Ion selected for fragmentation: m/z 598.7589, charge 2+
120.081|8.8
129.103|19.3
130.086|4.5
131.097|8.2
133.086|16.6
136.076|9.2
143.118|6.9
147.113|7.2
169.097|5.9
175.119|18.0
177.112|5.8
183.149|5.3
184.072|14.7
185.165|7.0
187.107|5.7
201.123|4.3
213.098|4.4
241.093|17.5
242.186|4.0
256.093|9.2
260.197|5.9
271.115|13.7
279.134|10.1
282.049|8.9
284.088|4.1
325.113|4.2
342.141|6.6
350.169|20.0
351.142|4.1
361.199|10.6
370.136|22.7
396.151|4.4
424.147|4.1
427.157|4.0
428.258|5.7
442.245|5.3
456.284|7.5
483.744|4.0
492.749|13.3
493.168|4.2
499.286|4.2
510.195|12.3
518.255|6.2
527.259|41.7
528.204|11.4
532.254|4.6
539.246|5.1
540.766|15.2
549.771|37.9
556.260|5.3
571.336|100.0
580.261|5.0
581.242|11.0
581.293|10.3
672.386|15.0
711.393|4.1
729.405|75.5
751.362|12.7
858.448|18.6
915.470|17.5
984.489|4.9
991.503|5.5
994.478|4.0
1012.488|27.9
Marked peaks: y1 at 175.119, b2-H3PO4 at 184.072, b3-H3PO4 at 241.093, b2 at 282.049, y2 at 361.199, b4-H3PO4 at 370.136, b5-H3PO4 at 427.157, y9-H3PO4^2 at 492.749, b6-H3PO4 at 528.204, prec-H3PO4^2 at 549.771, y4 at 571.336, y5 at 672.386, y6-H2O at 711.393, y6 at 729.405, y7 at 858.448, y8 at 915.470, y9-H3PO4 at 984.489
Assignment: NS(+79.97)GEGTPLWR (0.99)
Formula: C48H74N15O19P
Backbone bonds with an ion: 7 of 9
Order not fixed by the main ion series: N1-S2, P7-L8

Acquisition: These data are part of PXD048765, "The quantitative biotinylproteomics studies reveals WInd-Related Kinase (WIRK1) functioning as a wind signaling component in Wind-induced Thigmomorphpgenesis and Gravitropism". Sample species: Arabidopsis thaliana. Experimental condition: material: aerial parts; treatment: wind 4 m/s for 5 min; genotype: MKK1-TurboID transgenic. The instrument in this experiment was Orbitrap Fusion Lumos.